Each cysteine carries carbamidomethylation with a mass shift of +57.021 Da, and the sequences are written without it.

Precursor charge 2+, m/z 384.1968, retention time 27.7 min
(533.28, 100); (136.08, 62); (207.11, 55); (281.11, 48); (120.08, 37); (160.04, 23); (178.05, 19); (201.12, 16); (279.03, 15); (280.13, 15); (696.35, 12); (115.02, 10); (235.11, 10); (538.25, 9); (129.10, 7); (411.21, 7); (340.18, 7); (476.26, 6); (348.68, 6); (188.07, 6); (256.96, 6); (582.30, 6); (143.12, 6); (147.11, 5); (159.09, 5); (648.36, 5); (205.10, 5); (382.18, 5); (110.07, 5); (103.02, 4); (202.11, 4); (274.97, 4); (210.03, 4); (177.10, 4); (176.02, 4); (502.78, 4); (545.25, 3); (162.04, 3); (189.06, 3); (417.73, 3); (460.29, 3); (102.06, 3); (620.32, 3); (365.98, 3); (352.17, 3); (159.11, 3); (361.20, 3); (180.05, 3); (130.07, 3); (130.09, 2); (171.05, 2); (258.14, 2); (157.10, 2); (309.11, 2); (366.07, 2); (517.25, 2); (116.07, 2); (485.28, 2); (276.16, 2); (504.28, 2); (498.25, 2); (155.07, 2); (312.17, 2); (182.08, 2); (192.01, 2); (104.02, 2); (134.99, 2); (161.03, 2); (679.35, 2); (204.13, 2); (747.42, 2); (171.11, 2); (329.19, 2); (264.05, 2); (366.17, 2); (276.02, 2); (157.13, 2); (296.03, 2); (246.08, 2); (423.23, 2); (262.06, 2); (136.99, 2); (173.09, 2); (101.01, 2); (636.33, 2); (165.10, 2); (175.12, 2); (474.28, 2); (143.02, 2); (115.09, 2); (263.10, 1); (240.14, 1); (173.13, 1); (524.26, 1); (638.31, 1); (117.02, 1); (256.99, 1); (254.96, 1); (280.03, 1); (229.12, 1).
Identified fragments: 533.28 [y5], 136.08 [immonium Y], 207.11 [a2], 120.08 [immonium F], 696.35 [y6], 235.11 [b2], 476.26 [y4], 348.68 [y6²⁺], 205.10 [internal GF], 177.10 [internal GF-CO], 361.20 [internal GFR], 116.07 [y1], 312.17 [y3-NH3], 329.19 [y3], 173.09 [y2]
Best hit: AYGFRGP (confident)
Modifications: none; Formula: C36H50N10O9; Explained intensity: 45%; Precursor neutral mass: 766.379 Da; Stretches of unproven order: none

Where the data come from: Sample origin: Homo sapiens. The peptides come from proteins digested with trypsin. Instrument used: Orbitrap Exploris 480.